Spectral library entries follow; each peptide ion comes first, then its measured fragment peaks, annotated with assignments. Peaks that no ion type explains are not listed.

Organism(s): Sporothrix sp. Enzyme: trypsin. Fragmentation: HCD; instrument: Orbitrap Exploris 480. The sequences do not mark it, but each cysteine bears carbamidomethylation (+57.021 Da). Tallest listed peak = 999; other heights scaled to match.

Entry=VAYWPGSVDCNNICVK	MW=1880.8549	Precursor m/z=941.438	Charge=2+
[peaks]
(129.10 : 123) "y1-H2O"
(130.09 : 55) "y1-NH3"
(136.08 : 845) "immonium Y"
(143.12 : 55) "a2"
(147.11 : 100) "y1"
(155.08 : 62) "int. PG"
(159.09 : 534) "immonium W"
(171.11 : 181) "b2"
(226.12 : 60) "int. GSV-H2O"
(242.11 : 54) "int. PGS"
(244.13 : 100) "int. GSV"
(322.16 : 196) "int. YW-CO"
(334.18 : 419) "b3"
(341.18 : 167) "int. PGSV"
(350.15 : 75) "int. YW"
(406.21 : 71) "y3"
(492.26 : 110) "a4"
(520.25 : 119) "b4"
(681.81 : 388) "y12++"
(774.85 : 70) "y13++"
(907.41 : 161) "y7"
(1022.44 : 151) "y8"
(1208.54 : 71) "y10"
(1265.56 : 167) "y11"
(1345.60 : 122) "y12-NH3"
(1362.62 : 999) "y12"
Assignment confidence: 99%